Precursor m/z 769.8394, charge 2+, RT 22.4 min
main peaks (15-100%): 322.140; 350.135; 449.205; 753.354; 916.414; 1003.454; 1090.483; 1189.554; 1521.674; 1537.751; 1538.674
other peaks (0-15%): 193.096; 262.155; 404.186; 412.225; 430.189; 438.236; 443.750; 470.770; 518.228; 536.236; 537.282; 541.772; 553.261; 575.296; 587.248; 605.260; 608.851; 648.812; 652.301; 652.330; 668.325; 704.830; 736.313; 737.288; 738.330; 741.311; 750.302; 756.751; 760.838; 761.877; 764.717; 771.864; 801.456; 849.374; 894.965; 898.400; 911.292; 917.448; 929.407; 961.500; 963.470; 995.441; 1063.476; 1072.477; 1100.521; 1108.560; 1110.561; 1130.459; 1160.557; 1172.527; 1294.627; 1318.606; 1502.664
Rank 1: (cam)-YEVSSYTDQFSR
Match confidence: 85%
Precursor mass error: -2.8 ppm; Share of listed intensity explained: 66%; Cleavages seen: 10 of 11; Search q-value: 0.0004; Source protein: Tight junction protein 1 (Tjp1, P39447); Observed mass: 1537.664 Da
Matched peaks: b2 (350.135); y10 (1189.554); y9 (1090.483); prec (1538.674); a2 (322.140); b3 (449.205); y8 (1003.454); y6 (753.354); y7 (916.414); y4 (537.282); y5 (652.301); y11 (1318.606); b5-H2O (605.260); b4 (536.236); prec-H2O^2 (760.838); b9 (1130.459); b4-H2O (518.228); a1 (193.096); y10-NH3 (1172.527); y7-H2O (898.400); y6-NH3 (736.313); y9-H2O (1072.477); y2 (262.155)

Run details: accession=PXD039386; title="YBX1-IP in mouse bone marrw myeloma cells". The specimen is from Mus musculus. Experimental condition: material: bone marrow myeloma cells; treatment: immunoprecipitation with anti-YBX1 antibody; extract: YBX1 immunoprecipitate, in-gel trypsin digest. The digesting enzyme was trypsin. Setup: Q Exactive HF, CID.